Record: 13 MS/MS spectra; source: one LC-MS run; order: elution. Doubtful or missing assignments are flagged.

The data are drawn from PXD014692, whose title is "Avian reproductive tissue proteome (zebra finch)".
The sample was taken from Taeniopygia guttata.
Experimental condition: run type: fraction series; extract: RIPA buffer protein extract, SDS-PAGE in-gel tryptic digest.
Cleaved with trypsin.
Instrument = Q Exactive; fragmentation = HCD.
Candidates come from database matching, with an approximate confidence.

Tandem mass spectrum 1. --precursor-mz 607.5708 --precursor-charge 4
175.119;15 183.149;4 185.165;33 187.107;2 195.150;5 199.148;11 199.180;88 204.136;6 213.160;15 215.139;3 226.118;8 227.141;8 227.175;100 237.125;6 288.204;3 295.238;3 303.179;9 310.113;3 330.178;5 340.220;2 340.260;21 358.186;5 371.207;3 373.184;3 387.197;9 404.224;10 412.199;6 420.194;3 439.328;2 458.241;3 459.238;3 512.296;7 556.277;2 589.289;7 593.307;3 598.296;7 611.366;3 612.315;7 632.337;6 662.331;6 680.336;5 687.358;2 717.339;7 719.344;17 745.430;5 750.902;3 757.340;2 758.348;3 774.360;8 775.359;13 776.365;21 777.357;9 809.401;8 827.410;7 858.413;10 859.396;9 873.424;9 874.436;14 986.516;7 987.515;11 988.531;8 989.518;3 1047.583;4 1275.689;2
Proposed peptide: DGHLGISFVPQEVGEHLVHVTR via the M+1 peak (prob. 90%)
Calculated mass: 2425.2502 Da
Backbone bonds with an ion: 10 of 21
Precursor neutral mass: 2426.254 Da (M+1 peak)
Peak annotations: {"y1": 175.12, "b3": 310.11, "y4": 512.30, "b6": 593.31, "y5": 611.37, "b7-H2O": 662.33, "b7": 680.34, "y13^2": 750.90, "b8-H2O": 809.40, "b8": 827.41, "y9": 1047.58, "y11": 1275.69}

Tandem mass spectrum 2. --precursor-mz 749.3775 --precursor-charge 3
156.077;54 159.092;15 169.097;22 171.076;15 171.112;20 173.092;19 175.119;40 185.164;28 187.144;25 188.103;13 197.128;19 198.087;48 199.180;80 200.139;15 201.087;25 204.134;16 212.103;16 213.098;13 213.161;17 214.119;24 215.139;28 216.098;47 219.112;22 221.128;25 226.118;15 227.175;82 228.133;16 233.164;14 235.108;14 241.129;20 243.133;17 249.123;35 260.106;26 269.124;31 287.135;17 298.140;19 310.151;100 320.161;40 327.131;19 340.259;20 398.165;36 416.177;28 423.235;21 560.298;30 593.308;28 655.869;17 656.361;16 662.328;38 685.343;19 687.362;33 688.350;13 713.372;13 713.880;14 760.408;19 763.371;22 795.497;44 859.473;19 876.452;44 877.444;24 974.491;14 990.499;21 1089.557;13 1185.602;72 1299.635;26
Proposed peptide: GGTAEITFAVNPNDVTVHLPGH (prob. 99%)
Calculated mass: 2245.1127 Da
Backbone bonds with an ion: 12 of 21
Precursor neutral mass: 2245.111 Da
Peak annotations: {"y1": 156.08, "a3": 188.10, "b3-H2O": 198.09, "y2": 213.10, "b3": 216.10, "b4-H2O": 269.12, "b4": 287.14, "y3": 310.15, "internal TFA": 320.16, "internal PND": 327.13, "b5-H2O": 398.17, "b5": 416.18, "y4": 423.24, "y5": 560.30, "y11^2": 593.31, "y7": 760.41, "y8": 859.47, "y11": 1185.60, "y12": 1299.64}

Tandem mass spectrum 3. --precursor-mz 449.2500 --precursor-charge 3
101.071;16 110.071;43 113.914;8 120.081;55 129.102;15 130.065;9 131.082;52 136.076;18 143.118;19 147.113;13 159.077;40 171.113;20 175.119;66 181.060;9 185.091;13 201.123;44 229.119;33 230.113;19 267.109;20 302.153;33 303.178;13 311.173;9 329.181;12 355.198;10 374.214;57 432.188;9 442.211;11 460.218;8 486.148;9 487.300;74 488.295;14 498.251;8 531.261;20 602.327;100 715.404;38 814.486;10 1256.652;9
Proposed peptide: SAAVMAVLDLAQR via the M+1 peak (prob. 99%)
Calculated mass: 1343.7231 Da
Backbone bonds with an ion: 11 of 12
Precursor neutral mass: 1344.728 Da (M+1 peak)
Peak annotations: {"Imm-Q": 101.07, "a2": 131.08, "internal AV-CO": 143.12, "b2": 159.08, "internal AV": 171.11, "y1": 175.12, "internal LD-CO": 201.12, "internal LD": 229.12, "b3": 230.11, "internal AVM": 302.15, "y2": 303.18, "b4-H2O": 311.17, "b4": 329.18, "y3": 374.21, "b5-H2O": 442.21, "b5": 460.22, "y4": 487.30, "b6": 531.26, "y5": 602.33, "y6": 715.40, "y7": 814.49}

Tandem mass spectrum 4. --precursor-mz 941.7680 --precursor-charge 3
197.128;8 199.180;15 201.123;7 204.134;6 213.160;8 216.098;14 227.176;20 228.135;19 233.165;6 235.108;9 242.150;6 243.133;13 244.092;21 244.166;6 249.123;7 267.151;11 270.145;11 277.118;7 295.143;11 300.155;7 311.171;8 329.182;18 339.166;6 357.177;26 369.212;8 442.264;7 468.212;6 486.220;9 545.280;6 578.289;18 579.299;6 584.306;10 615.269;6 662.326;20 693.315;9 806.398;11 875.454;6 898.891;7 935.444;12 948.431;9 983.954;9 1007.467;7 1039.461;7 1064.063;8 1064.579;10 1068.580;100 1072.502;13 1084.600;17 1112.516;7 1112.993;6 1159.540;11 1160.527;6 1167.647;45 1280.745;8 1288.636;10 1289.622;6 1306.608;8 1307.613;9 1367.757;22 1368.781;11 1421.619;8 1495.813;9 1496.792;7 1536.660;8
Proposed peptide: IGGELEEQAVM(ox)LDDFSHELDSTQSR via the M+1 peak (prob. 95%)
Calculated mass: 2821.2712 Da
Backbone bonds with an ion: 14 of 24
Precursor neutral mass: 2822.282 Da (M+1 peak)
Peak annotations: {"b3": 228.14, "internal GGE": 244.09, "internal GEL": 300.16, "a4": 329.18, "b4-H2O": 339.17, "b4": 357.18, "y5": 578.29, "y6": 693.32, "y7": 806.40, "y15^2": 898.89, "y8": 935.44, "y16^2": 948.43, "y17^2": 983.95, "y18-NH3^2": 1039.46, "y9": 1072.50, "y10": 1159.54, "y11": 1306.61, "y11 isotope": 1307.61, "y12": 1421.62, "y13": 1536.66}

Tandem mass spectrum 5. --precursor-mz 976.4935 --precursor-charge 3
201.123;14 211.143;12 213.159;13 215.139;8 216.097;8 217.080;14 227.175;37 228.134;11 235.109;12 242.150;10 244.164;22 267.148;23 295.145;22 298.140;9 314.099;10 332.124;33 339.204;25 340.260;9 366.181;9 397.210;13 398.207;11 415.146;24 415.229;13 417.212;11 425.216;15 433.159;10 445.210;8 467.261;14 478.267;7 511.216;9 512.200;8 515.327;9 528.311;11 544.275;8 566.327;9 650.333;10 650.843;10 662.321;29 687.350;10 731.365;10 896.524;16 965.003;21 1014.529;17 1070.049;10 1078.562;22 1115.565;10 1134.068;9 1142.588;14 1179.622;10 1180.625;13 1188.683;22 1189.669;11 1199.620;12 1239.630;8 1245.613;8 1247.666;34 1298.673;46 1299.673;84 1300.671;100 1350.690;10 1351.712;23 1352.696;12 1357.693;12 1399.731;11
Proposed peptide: ESDTPLQQVSIEEILEEQRVEQQAK via the M+1 peak (prob. 85%)
Calculated mass: 2925.4567 Da
Backbone bonds with an ion: 8 of 24
Precursor neutral mass: 2926.459 Da (M+1 peak)
Peak annotations: {"y2-NH3": 201.12, "b2": 217.08, "b3-H2O": 314.10, "internal PLQ": 339.20, "b4-H2O": 415.15, "b4": 433.16, "internal PLQQ": 467.26, "b5-H2O": 512.20, "internal PLQQV": 566.33, "y16^2": 965.00, "y17^2": 1014.53, "y18-NH3^2": 1070.05, "y18^2": 1078.56, "y9": 1115.57, "y19-NH3^2": 1134.07, "y19^2": 1142.59, "y21^2": 1247.67, "y11": 1357.69}

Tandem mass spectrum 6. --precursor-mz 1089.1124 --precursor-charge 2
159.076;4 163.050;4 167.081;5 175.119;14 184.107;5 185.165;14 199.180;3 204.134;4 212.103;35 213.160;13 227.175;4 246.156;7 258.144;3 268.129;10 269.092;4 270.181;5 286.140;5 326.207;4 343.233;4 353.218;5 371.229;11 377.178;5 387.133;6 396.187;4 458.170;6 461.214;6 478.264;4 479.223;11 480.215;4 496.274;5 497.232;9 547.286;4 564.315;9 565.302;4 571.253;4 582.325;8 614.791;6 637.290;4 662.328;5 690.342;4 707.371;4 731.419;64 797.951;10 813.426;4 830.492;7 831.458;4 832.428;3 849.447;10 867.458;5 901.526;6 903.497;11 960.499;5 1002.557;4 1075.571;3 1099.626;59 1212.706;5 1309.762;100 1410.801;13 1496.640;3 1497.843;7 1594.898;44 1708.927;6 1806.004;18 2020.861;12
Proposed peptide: LVGTPNPSTPLPTAVPQFIAR via the M+1 peak (prob. 99%)
Calculated mass: 2175.2052 Da
Backbone bonds with an ion: 15 of 20
Precursor neutral mass: 2176.210 Da (M+1 peak)
Peak annotations: {"internal GT": 159.08, "y1": 175.12, "internal PN-CO": 184.11, "a2": 185.17, "internal PN": 212.10, "b2": 213.16, "y2": 246.16, "internal VGT": 258.14, "internal PST-H2O": 268.13, "b3": 270.18, "internal PST": 286.14, "a4": 343.23, "b4-H2O": 353.22, "b4": 371.23, "internal PNPS": 396.19, "internal PSTPL": 496.27, "internal PNPST": 497.23, "b6-H2O": 564.32, "b6-NH3": 565.30, "b6": 582.33, "y6": 731.42, "y15^2": 797.95, "y7": 830.49, "b9-H2O": 849.45, "b9": 867.46, "y8": 901.53, "y17^2": 903.50, "y10": 1099.63, "y11": 1212.71, "y12": 1309.76, "y13": 1410.80, "y14": 1497.84, "y15": 1594.90, "y16": 1708.93, "y17": 1806.00}

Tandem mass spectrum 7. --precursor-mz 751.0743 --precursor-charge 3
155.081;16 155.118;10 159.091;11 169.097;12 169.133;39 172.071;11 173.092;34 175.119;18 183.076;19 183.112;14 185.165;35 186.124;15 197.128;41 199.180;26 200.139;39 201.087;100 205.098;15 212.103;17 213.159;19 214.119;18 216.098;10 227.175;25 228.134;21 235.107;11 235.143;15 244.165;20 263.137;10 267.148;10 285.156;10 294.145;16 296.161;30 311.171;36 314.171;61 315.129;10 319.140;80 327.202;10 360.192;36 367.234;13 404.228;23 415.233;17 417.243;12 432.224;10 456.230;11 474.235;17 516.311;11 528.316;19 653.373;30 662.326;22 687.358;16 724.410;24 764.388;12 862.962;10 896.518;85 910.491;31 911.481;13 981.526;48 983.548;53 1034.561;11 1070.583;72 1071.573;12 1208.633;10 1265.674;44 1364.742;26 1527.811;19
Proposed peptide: EALVNPVYVGNIAWAHVQAAK via the M+1 peak (prob. 98%)
Calculated mass: 2249.1957 Da
Backbone bonds with an ion: 11 of 20
Precursor neutral mass: 2250.201 Da (M+1 peak)
Peak annotations: {"Imm-W": 159.09, "a2": 173.09, "b2-H2O": 183.08, "y2-H2O": 200.14, "b2": 201.09, "internal GNI": 285.16, "b3-H2O": 296.16, "internal VNP": 311.17, "b3": 314.17, "internal LVN": 327.20, "internal PVY": 360.19, "y4": 417.24, "internal NPVY": 474.24, "y5": 516.31, "y6": 653.37, "y7": 724.41, "y8": 910.49, "y9": 981.53, "y12": 1265.67, "y13": 1364.74, "y14": 1527.81}

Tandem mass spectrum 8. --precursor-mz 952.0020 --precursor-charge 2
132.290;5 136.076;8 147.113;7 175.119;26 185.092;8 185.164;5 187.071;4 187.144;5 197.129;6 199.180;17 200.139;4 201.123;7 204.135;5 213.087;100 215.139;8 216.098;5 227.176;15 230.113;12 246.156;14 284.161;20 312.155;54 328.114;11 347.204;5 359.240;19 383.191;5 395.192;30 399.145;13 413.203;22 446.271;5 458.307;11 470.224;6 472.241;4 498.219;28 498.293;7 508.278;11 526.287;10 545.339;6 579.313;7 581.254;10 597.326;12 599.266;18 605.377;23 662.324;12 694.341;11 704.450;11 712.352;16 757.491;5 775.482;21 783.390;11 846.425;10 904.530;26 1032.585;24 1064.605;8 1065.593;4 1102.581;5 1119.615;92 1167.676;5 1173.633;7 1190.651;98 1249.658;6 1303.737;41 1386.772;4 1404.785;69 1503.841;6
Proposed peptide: ADPDVTLASQEAVFVLAR via the M+1 peak (prob. 99%)
Calculated mass: 1900.9894 Da
Backbone bonds with an ion: 15 of 17
Precursor neutral mass: 1901.989 Da (M+1 peak)
Peak annotations: {"y1": 175.12, "internal DP-CO": 185.09, "b2": 187.07, "internal TL-CO": 187.14, "internal TL-H2O": 197.13, "internal VT": 201.12, "internal DP": 213.09, "internal TL": 215.14, "internal SQ": 216.10, "y2": 246.16, "internal PDV": 312.16, "internal DPD": 328.11, "y3": 359.24, "internal PDVT": 413.20, "y4": 458.31, "a5": 470.22, "b5": 498.22, "y9-NH3^2": 508.28, "internal PDVTL": 526.29, "b6-H2O": 581.25, "internal PDVTLA": 597.33, "b6": 599.27, "y5": 605.38, "b7-H2O": 694.34, "y6": 704.45, "b7": 712.35, "y7": 775.48, "b8": 783.39, "y8": 904.53, "y9": 1032.59, "y10-NH3": 1102.58, "y10": 1119.62, "y11-NH3": 1173.63, "y11": 1190.65, "y12": 1303.74, "y13-H2O": 1386.77, "y13": 1404.79, "y14": 1503.84}

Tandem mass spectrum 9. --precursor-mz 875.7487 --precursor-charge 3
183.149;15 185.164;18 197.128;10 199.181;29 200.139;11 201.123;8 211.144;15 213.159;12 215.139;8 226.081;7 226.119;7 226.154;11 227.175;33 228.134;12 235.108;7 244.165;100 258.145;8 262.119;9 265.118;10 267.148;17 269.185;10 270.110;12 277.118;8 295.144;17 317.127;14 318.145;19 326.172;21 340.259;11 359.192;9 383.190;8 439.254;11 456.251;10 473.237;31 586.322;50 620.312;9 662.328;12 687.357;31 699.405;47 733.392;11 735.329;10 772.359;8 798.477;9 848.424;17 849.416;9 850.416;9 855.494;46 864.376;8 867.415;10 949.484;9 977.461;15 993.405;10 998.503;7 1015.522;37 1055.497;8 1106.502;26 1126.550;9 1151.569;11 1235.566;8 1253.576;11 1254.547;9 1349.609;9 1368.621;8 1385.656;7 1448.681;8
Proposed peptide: IPLDFFDEEFNNQC(cam)GVILNDPK via the M+1 peak (prob. 85%) / IPLDFFDEEFN(deam)NQC(cam)GVILNDPK (prob. 5%) / IPLDFFDEEFNN(deam)QC(cam)GVILNDPK (prob. 5%)
The 1 Da shift has two readings: isotope or deamidation.
Calculated mass: 2623.2265 Da
Backbone bonds with an ion: 15 of 21
Precursor neutral mass: 2624.224 Da (M+1 peak)
Peak annotations, taking the likeliest candidate: {"a2": 183.15, "internal VI-CO": 185.16, "internal IL-CO": 199.18, "internal LN-CO": 200.14, "b2": 211.14, "internal VI": 213.16, "y2-H2O": 226.15, "internal IL": 227.18, "internal LN": 228.13, "y2": 244.17, "internal FN": 262.12, "internal FF-CO": 267.15, "internal EF": 277.12, "internal FF": 295.14, "internal C(cam)GV": 317.13, "internal PLD": 326.17, "y3": 359.19, "b4": 439.25, "y4": 473.24, "b5": 586.32, "y11-H2O^2": 620.31, "y6": 699.41, "b6": 733.39, "y7": 798.48, "b7": 848.42, "y8": 855.49, "b8": 977.46, "y9-NH3": 998.50, "y9": 1015.52, "b9": 1106.50, "y10-NH3": 1126.55, "b10-H2O": 1235.57, "b10": 1253.58, "b11-H2O": 1349.61}

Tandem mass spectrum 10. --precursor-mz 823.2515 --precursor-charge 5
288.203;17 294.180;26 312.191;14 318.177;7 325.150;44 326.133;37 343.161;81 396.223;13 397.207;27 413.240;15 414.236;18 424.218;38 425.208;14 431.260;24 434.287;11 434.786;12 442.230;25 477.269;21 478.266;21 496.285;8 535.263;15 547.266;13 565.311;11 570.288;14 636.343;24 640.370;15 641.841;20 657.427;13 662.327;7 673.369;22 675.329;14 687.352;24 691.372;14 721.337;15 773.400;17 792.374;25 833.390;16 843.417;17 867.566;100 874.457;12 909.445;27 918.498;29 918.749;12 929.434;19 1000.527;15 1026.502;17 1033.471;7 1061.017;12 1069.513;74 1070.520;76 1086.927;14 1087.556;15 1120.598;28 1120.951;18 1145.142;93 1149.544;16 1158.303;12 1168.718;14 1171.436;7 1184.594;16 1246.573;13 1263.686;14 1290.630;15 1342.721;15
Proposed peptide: QVDVPTLTGSFGILASHVPTLQVLRPGVVTVHAEDGTATK via the M+1 peak (prob. 55%)
Precursor neutral mass: 4111.221 Da (M+1 peak)
Peak annotations: {"internal PTL-H2O": 294.18, "internal PTL": 312.19, "b3-H2O": 325.15, "b3-NH3": 326.13, "b3": 343.16, "internal PTLT": 413.24, "a4": 414.24, "b4-H2O": 424.22, "b4-NH3": 425.21, "b4": 442.23, "y5": 477.27, "y7": 721.34, "y8": 792.37, "y9": 929.43, "y22^2": 1145.14, "b12-H2O": 1184.59}

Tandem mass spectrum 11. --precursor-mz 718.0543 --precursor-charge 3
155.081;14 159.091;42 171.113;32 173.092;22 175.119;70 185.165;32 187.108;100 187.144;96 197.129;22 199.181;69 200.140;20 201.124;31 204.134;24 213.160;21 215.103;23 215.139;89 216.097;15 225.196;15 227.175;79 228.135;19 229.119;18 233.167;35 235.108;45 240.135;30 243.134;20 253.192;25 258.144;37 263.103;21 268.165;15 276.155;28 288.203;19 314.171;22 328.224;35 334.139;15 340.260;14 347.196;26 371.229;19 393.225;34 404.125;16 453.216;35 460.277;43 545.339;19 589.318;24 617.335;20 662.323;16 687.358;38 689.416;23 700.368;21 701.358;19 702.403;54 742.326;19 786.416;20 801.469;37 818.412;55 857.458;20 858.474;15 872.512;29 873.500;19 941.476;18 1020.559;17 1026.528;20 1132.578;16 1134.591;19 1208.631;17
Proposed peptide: TILLSTTDTADFAVIEALEK via the M+1 peak (prob. 99%)
Calculated mass: 2150.1358 Da
Backbone bonds with an ion: 10 of 19
Precursor neutral mass: 2151.141 Da (M+1 peak)
Peak annotations: {"a2": 187.14, "b2-H2O": 197.13, "b2": 215.14, "y2-H2O": 258.14, "y2": 276.16, "internal IEA": 314.17, "b3": 328.22, "internal ADF": 334.14, "internal ILL": 340.26, "y3-H2O": 371.23, "y4": 460.28, "y5": 589.32, "y6": 702.40, "y7": 801.47, "y8": 872.51, "b11": 1132.58, "y10": 1134.59}

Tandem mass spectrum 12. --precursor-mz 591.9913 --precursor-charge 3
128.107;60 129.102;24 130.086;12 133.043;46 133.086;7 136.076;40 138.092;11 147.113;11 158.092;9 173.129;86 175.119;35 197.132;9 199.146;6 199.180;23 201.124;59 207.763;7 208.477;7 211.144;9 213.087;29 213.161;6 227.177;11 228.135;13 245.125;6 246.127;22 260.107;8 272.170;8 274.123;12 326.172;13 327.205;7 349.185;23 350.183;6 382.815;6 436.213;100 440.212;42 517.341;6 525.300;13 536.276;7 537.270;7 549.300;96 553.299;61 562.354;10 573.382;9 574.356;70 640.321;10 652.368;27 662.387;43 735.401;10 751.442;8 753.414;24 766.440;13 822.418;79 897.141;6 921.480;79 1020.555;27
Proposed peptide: VTPDINIVVC(cam)ILSSSR via the M+1 peak (prob. 99%)
Calculated mass: 1771.9502 Da
Backbone bonds with an ion: 10 of 15
Precursor neutral mass: 1772.952 Da (M+1 peak)
Peak annotations: {"Imm-C(cam)": 133.04, "y1-NH3": 158.09, "a2": 173.13, "y1": 175.12, "internal VV": 199.15, "internal IL-CO": 199.18, "b2": 201.12, "internal PD": 213.09, "internal IV": 213.16, "internal IL": 227.18, "internal IN": 228.14, "y2-NH3": 245.13, "internal C(cam)I-CO": 246.13, "internal VC(cam)": 260.11, "internal C(cam)I": 274.12, "internal PDI": 326.17, "internal NIV": 327.21, "y3": 349.19, "y4": 436.21, "internal PDIN": 440.21, "y5": 549.30, "internal PDINI": 553.30, "b6": 640.32, "internal PDINIV": 652.37, "y6": 662.39, "b7-H2O": 735.40, "b7": 753.41, "y7": 822.42, "y8": 921.48, "y9": 1020.56}

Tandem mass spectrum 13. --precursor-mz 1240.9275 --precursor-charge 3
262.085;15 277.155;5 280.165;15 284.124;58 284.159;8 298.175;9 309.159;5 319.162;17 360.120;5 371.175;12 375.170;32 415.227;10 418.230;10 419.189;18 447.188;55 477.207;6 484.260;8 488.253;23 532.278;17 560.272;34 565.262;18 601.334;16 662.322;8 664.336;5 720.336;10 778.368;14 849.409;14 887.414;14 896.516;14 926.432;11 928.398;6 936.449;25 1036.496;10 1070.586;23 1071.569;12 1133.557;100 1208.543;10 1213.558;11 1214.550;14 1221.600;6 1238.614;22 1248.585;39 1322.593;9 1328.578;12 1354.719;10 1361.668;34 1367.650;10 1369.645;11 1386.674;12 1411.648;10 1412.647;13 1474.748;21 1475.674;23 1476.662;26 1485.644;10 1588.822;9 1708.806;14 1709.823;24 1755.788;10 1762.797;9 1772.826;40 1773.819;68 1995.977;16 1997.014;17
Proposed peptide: LYPDM(ox)AFFQ(deam)RPTDYPC(cam)LLILDPQNEFETLR via the M+1 peak (prob. 45%) / LYPDM(ox)AFFQRPTDYPC(cam)LLILDPQNEFETLR via the M+2 peak (prob. 15%)
The 1 Da shift has two readings: isotope or deamidation.
Precursor neutral mass: 3719.761 Da (M+1 peak)
Peak annotations, taking the likeliest candidate: {"b2": 277.16, "y8": 1036.50, "y9": 1133.56, "y10": 1248.59, "y11": 1361.67, "y12": 1474.75}